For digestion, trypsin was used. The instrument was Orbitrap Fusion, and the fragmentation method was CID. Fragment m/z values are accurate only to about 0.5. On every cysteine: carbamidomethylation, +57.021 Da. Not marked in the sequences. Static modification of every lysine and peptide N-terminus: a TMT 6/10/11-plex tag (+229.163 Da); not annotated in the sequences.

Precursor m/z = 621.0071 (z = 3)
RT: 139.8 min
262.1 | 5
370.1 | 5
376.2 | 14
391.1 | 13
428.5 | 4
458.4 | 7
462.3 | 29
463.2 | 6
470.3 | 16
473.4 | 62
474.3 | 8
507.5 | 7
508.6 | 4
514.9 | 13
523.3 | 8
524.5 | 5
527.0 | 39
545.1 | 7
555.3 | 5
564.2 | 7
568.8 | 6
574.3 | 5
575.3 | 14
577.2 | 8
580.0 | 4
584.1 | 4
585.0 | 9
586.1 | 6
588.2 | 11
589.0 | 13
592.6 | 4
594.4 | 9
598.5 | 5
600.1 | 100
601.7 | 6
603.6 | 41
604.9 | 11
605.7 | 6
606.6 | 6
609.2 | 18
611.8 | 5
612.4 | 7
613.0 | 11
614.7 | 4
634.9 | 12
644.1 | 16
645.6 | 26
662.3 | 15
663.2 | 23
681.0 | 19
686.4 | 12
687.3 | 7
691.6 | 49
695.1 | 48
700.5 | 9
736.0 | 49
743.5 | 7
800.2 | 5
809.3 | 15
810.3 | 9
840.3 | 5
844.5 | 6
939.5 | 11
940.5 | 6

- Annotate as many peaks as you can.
  262.1	y2 +SR
391.1	y3 +E
575.3	y5 +LA
662.3	y6 +S
809.3	y7 +F
840.3	b5
939.5	b6 +V
527.0	b7++ +L
600.1	b8++ +F
644.1	b9++ +S
700.5	b10++ +L
736.0	b11++ +A
634.9	b9-H2O++
691.6	b10-H2O++
810.3	y7 iso1
940.5	b6 iso1

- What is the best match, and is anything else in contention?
  QYVYGVLFSLAESR
Est. probability: 99%

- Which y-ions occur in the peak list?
  y2, y3, y5, y6 and y7.

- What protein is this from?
  Constitutive coactivator of PPAR-gamma-like protein 1 (FAM120A, Q9NZB2), residues 607 to 620.